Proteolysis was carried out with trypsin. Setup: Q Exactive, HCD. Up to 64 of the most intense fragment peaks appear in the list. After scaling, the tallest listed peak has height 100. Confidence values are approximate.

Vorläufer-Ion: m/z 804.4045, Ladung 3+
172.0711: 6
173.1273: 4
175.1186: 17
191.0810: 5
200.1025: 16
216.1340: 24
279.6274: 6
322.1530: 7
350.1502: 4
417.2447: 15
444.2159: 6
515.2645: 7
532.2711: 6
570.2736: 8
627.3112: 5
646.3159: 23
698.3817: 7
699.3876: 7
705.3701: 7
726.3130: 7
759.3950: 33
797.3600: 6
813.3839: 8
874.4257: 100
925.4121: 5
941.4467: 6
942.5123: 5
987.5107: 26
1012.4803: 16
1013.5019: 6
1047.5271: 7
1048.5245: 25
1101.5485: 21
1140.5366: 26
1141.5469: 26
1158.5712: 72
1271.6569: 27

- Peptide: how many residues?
  21 residues.

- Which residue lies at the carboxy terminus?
  Arginine, i.e. R.

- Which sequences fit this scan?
  SKPEQGWQAQIGNIDINDLER
Assignment confidence: almost certain, 99%

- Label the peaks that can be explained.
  [(172.0711, "int GN"), (175.1186, "y1"), (200.1025, "int QA"), (216.1340, "b2"), (417.2447, "y3"), (532.2711, "y4"), (627.3112, "b6"), (646.3159, "y5"), (759.3950, "y6"), (813.3839, "b7"), (874.4257, "y7"), (941.4467, "b8"), (987.5107, "y8"), (1012.4803, "b9"), (1101.5485, "y9"), (1140.5366, "b10"), (1141.5469, "y10-NH3"), (1158.5712, "y10"), (1271.6569, "y11")]

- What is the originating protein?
  Protein SST2 (SST2, P11972), residues 230 to 250.

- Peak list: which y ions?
  y1, y3, y4, y5, y6, y7, y8, y9, y10 and y11.

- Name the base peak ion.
  For m/z 874.4257, the assignment is y7: the last 7 residues (DINDLER), charge 1+.

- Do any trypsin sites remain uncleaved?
  Missed cleavages: none.